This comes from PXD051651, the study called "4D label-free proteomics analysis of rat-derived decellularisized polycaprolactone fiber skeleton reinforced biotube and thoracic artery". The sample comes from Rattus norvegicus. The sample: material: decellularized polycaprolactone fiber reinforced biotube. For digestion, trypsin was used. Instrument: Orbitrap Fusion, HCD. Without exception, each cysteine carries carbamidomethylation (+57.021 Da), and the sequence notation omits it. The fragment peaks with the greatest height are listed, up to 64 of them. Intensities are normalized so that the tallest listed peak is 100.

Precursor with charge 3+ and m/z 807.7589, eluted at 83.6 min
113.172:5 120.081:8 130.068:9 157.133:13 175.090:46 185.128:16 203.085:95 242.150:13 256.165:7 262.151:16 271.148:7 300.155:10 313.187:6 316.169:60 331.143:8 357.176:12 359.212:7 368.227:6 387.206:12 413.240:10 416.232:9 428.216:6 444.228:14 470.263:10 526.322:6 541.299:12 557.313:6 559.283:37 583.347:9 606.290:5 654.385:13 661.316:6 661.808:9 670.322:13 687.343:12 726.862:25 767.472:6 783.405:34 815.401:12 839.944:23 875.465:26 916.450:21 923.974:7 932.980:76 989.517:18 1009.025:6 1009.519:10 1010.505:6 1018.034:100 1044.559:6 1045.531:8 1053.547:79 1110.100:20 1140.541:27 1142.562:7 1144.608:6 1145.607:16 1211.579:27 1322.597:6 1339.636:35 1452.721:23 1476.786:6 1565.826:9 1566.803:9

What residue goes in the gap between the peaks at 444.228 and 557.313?
A difference of 113.085 is observed; it matches leucine or isoleucine (L/I), residue mass 113.084.

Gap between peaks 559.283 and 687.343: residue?
gap=128.060; residue=glutamine (Q); residue mass=128.059

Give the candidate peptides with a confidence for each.
MALAGIDALLIQASHTQQPAESR [99%]

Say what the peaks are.
1018.034 y19++, 203.085 b2, 1053.547 y20++, 932.980 y17++, 316.169 b3, 175.090 a2, 559.283 y5, 1339.636 y12, 783.405 y14++, 1211.579 y11, 1140.541 y10, 875.465 y16++, 726.862 y13++, 1452.721 y13, 839.944 y15++, 916.450 y8, 1110.100 y21++, 989.517 y18++, 262.151 y2, 1145.607 y22++, 185.128 int. AL, 444.228 b5, 157.133 int. AL-CO, 242.150 int. IQ, 670.322 y12++, 357.176 int. AGID, 387.206 b4, 687.343 y6, 815.401 y7, 1009.519 y19-NH3++, 300.155 int. IDA, 413.240 int. IDAL, 661.808 y12-NH3++, 416.232 a5, 923.974 y17-H2O++, 359.212 a4, 256.165 int. ALA, 1009.025 y19-H2O++, 1322.597 y12-NH3, 661.316 y12-H2O++, 557.313 b6, 313.187 int. IQA, 606.290 y11++